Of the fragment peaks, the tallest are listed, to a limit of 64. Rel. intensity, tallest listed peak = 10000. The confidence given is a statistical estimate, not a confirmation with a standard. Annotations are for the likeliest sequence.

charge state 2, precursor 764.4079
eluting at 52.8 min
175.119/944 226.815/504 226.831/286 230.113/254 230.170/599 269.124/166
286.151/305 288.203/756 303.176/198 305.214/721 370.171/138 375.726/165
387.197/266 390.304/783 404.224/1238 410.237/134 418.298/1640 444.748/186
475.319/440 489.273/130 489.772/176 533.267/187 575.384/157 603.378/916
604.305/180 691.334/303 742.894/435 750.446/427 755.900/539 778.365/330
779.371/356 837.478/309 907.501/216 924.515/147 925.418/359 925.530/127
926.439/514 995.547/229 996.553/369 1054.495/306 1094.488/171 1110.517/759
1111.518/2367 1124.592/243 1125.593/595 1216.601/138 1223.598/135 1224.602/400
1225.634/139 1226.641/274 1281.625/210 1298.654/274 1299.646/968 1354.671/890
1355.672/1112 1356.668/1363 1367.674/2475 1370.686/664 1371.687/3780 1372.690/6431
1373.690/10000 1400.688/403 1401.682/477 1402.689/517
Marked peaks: 175.119 [y1 +R], 303.176 [y2 +Q], 404.224 [y3 +T], 533.267 [y4 +E], 604.305 [y5 +A], 691.334 [y6 +S], 778.365 [y7 +S], 1110.517 [y10 +GQF], 418.298 [b1 +(tmtpro)-L], 475.319 [b2 +G], 603.378 [b3 +Q], 750.446 [b4 +F], 837.478 [b5 +S], 924.515 [b6 +S], 995.547 [b7 +A], 1124.592 [b8 +E], 1225.634 [b9 +T], 286.151 [y2-NH3], 387.197 [y3-NH3], 390.304 [a1], 575.384 [a3], 755.900 [precursor-NH3^2], 305.214 [cleaved tag]
Top candidate: (tmtpro)-LGQFSSAETQR
Match probability: 0.99
Chemical formula: C59[13C]7H107N17[15N]2O22; Precursor mass error: -0.1 ppm; Backbone bonds with an ion: 10 of 10; Observed mass: 1526.801 Da

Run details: Digested with trypsin. The instrument in this experiment was Orbitrap Fusion Lumos.